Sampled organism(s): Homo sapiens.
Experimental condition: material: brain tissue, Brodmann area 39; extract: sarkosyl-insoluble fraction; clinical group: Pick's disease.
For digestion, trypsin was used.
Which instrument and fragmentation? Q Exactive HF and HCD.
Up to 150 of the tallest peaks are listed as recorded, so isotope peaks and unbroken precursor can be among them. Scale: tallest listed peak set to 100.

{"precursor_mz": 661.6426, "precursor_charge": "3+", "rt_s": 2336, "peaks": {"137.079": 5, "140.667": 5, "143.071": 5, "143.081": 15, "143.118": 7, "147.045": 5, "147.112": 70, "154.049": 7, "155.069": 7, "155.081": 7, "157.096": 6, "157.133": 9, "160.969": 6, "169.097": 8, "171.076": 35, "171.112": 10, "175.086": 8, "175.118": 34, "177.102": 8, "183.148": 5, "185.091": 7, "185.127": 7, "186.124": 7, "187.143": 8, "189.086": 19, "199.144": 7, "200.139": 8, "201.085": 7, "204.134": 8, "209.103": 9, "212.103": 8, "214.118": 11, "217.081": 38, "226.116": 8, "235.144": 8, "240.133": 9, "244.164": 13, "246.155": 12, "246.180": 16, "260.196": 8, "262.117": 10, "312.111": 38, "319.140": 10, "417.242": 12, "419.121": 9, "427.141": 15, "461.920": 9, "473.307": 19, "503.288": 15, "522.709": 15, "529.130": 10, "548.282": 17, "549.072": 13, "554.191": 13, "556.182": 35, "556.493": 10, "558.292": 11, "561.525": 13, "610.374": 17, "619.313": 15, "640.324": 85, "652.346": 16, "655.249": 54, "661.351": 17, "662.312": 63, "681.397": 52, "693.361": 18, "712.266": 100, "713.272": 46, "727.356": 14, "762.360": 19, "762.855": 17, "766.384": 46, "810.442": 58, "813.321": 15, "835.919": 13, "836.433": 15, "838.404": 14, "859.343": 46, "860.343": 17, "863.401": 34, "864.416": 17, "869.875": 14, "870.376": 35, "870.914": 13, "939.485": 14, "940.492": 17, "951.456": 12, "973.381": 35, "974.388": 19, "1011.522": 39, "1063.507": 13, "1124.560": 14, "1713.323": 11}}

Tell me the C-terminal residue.
Lysine [K].

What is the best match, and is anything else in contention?
  HC(+71.04)DEVGFNAEEAHNIVK, probability 0.99

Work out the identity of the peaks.
| m/z | ion |
|---|---|
| 147.112 | y1 |
| 246.180 | y2 |
| 312.111 | b2 |
| 319.140 | internal-GFN |
| 419.121 | internal-C(+71.04)DE |
| 427.141 | b3 |
| 473.307 | y4 |
| 522.709 | b9(2+) |
| 556.182 | b4 |
| 610.374 | y5 |
| 655.249 | b5 |
| 681.397 | y6 |
| 712.266 | b6 |
| 713.272 | b6+i |
| 810.442 | y7 |
| 859.343 | b7 |
| 860.343 | b7+i |
| 939.485 | y8 |
| 940.492 | y8+i |
| 973.381 | b8 |
| 974.388 | b8+i |
| 1124.560 | y10 |

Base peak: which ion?
Identity of m/z 712.266: b6 - the first 6 residues (HCDEVG), charge 1+.

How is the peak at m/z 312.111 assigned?
The ion observed at m/z 312.111 is b2. It represents the first 2 residues (HC), charge 1+.